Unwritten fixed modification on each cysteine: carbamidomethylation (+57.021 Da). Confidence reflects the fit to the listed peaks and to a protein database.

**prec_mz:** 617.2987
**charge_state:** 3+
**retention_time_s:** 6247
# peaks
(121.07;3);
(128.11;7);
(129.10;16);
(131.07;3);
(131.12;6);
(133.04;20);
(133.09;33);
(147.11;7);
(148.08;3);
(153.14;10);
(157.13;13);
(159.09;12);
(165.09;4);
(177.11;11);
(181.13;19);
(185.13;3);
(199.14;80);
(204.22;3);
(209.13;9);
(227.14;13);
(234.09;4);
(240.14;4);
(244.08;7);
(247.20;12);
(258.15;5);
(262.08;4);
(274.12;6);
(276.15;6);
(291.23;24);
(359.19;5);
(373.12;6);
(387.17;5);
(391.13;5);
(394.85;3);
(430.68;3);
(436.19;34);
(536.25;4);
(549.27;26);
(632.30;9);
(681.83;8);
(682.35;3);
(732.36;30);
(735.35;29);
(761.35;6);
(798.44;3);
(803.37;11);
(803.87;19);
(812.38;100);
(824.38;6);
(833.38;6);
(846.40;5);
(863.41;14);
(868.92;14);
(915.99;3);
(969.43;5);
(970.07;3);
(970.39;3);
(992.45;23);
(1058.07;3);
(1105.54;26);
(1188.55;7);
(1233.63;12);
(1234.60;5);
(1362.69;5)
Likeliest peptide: [Acetyl]-ALCTEKLEQWLCEK
Reliability: 99%
PTMs: acetylation on the N-terminus
Monoisotopic mass: 1848.8750 Da
Explained intensity: 70%
Organism: Homo sapiens
Assigned peaks: 147.11 -> y1 | 276.15 -> y2 | 436.19 -> y3 | 549.27 -> y4 | 735.35 -> y5 | 863.41 -> y6 | 992.45 -> y7 | 1105.54 -> y8 | 1233.63 -> y9 | 681.83 -> y10++ | 732.36 -> y11++ | 812.38 -> y12++ | 868.92 -> y13++ | 227.14 -> b2 | 387.17 -> b3 | 129.10 -> y1-H2O | 258.15 -> y2-H2O | 803.37 -> y12-H2O++ | 803.87 -> y12-NH3++ | 209.13 -> b2-H2O | 199.14 -> a2 | 234.09 -> internal CT-CO | 244.08 -> internal CT-H2O | 262.08 -> internal CT | 274.12 -> internal LC | 359.19 -> internal TEK | 373.12 -> internal CTE-H2O | 391.13 -> internal CTE | 133.04 -> imm(C(cam)) | 159.09 -> imm(W)

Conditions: The biological material was derived from Homo sapiens. Enzyme: trypsin. Fragmentation | HCD.